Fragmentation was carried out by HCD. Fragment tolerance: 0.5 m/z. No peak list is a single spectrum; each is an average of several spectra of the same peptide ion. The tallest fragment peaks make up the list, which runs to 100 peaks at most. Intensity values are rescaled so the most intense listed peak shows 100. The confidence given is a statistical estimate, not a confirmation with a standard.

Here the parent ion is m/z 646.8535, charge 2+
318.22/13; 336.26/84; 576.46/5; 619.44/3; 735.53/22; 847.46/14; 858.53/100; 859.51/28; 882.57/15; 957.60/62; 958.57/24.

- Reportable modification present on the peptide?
  No, nothing to report.

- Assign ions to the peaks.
  y7 858.53, y8 957.60, b3 336.26, b7 735.53, b8 882.57, b3-18 318.22, b6-17 619.44, y7 iso1 859.51, y8 iso1 958.57

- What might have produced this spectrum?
  VVHVSNVFYTK
Estimated confidence: high

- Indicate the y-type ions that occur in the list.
  y7 and y8.

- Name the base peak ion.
  The annotation at m/z 858.53 is y7, which stands for the last 7 residues (SNVFYTK), charge 1+.

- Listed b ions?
  b3, b7 and b8.

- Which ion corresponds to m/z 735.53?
  Ion: b7. m/z: 735.53. Corresponds to the first 7 residues (VVHVSNV), charge 1+.